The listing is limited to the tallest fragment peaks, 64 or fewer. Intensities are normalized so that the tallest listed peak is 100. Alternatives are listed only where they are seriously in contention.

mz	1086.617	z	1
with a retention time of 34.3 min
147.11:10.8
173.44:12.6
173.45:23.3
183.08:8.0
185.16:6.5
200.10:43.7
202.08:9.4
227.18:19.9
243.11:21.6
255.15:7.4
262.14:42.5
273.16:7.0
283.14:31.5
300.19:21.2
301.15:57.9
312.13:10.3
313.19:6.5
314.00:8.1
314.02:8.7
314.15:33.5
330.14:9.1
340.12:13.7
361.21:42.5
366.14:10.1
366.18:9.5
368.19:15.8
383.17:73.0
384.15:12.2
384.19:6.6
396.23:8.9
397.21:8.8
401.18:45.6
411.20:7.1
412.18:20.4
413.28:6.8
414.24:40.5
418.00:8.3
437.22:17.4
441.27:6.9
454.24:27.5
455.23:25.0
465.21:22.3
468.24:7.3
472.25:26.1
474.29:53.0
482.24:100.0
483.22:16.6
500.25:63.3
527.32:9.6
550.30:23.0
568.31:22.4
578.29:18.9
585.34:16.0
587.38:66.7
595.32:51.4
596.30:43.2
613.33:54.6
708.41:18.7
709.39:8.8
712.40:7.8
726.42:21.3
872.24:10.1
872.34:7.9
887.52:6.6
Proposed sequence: AQNSVIIVDK 99%
Formula: C47H83N13O16
Explained intensity: 67%
Observed mass: 1085.610 Da
Labelled peaks: 147.11 (y1), 200.10 (b2), 202.08 (internal-NS), 227.18 (internal-II), 243.11 (internal-QN), 262.14 (y2), 283.14 (internal-NSV-18), 300.19 (internal-SVI), 301.15 (internal-NSV), 312.13 (internal-QNS-18), 314.15 (b3), 330.14 (internal-QNS), 361.21 (y3), 401.18 (b4), 413.28 (internal-SVII), 414.24 (internal-NSVI), 441.27 (internal-IIVD), 472.25 (a5), 474.29 (y4), 482.24 (b5-18), 483.22 (b5-17), 500.25 (b5), 585.34 (a6), 587.38 (y5), 595.32 (b6-18), 596.30 (b6-17), 613.33 (b6), 708.41 (b7-18), 709.39 (b7-17), 726.42 (b7), 887.52 (y8)

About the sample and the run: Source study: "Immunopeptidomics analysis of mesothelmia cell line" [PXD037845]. In terms of species, the sample is from Homo sapiens. No protease step here; the peptides were measured undigested. MS used: Orbitrap Fusion.